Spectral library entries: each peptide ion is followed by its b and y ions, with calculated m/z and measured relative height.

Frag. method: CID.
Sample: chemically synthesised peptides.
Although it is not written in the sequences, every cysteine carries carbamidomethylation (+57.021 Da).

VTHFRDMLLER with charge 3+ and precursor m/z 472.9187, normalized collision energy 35
152.584	0.1 y2++,
175.119	3.9 y1,
201.123	7.2 b2,
209.126	0.4 y3++,
243.129	0.3 b4++,
265.668	0.4 y4++,
304.162	3.0 y2,
321.180	2.4 b5++,
331.189	0.6 y5++,
338.182	4.6 b3,
378.693	6.7 b6++,
388.702	0.5 y6++,
417.246	9.6 y3,
444.213	11.9 b7++,
466.753	34.2 y7++,
485.251	0.6 b4,
500.755	7.9 b8++,
530.330	5.5 y4,
540.287	43.7 y8++,
557.297	2.6 b9++,
608.816	100.0 y9++,
621.819	7.3 b10++,
641.352	0.3 b5,
659.340	29.0 y10++,
661.370	4.0 y5,
756.379	0.3 b6,
776.397	1.3 y6,
887.419	0.6 b7,
1000.503	0.3 b8,
1113.587	0.1 b9

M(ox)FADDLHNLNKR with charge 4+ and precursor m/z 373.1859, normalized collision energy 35
152.111	0.1 y2++,
175.119	3.2 y1,
177.452	0.1 y4+++,
209.132	0.4 y3++,
215.466	0.3 y5+++,
261.152	4.6 y6+++,
265.674	0.4 y4++,
295.111	4.2 b2,
298.847	100.0 y7+++,
303.214	1.8 y2,
322.696	3.5 y5++,
337.189	13.4 y8+++,
366.148	1.4 b3,
375.532	0.1 y9+++,
391.225	18.6 y6++,
399.211	45.9 y10+++,
417.257	1.6 y3,
423.676	0.5 b7++,
439.208	1.0 b11+++,
447.767	14.2 y7++,
448.234	14.2 y11+++,
481.175	2.6 b4,
505.281	7.4 y8++,
530.341	0.7 y4,
537.240	0.1 b9++,
562.794	5.0 y9++,
594.261	0.2 b10++,
596.202	10.4 b5,
598.313	3.3 y10++,
644.384	0.8 y5,
658.309	0.1 b11++,
709.286	0.1 b6,
781.443	0.1 y6,
894.527	0.1 y7

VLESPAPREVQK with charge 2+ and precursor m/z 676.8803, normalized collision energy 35
213.160	9.2 b2,
275.171	2.5 y2,
342.202	5.9 b3,
374.240	6.6 y3,
378.722	2.1 y6++,
414.240	1.9 y7++,
429.234	7.9 b4,
462.767	31.4 y8++,
490.264	0.7 b9++,
503.282	1.9 y4,
506.283	100.0 y9++,
526.287	2.5 b5,
539.798	1.0 b10++,
570.804	47.6 y10++,
597.324	5.4 b6,
603.828	2.1 b11++,
627.346	16.0 y11++,
659.383	12.7 y5,
694.377	0.4 b7,
756.436	35.0 y6,
827.473	10.4 y7,
850.478	1.8 b8,
924.526	93.5 y8,
979.521	11.6 b9,
1011.558	31.5 y9,
1078.589	19.5 b10,
1140.601	23.7 y10,
1206.648	20.8 b11,
1253.685	0.7 y11

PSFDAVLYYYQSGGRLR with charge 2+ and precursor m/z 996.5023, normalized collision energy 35
288.203	5.0 y2,
332.160	12.3 b3,
444.304	5.4 y3,
447.187	95.1 b4,
468.754	11.4 y8++,
501.326	28.0 y4,
518.225	53.6 b5,
550.286	12.5 y9++,
558.347	18.2 y5,
617.293	64.8 b6,
631.817	33.3 y10++,
645.379	29.6 y6,
688.359	36.1 y11++,
730.377	43.7 b7,
830.926	84.2 y14++,
852.904	13.5 b15++,
893.440	31.5 b8,
904.460	63.4 y15++,
909.446	22.7 b16++,
936.501	73.6 y8,
947.976	77.3 y16++,
1056.504	15.9 b9,
1099.564	93.0 y9,
1219.567	34.2 b10,
1262.628	100.0 y10,
1347.626	7.9 b11,
1375.712	70.3 y11,
1434.658	2.3 b12,
1474.780	17.2 y12,
1491.679	1.1 b13,
1545.817	8.2 y13,
1548.701	2.9 b14,
1660.844	3.8 y14,
1704.802	34.2 b15,
1807.913	1.2 y15,
1817.886	71.8 b16,
1894.945	1.1 y16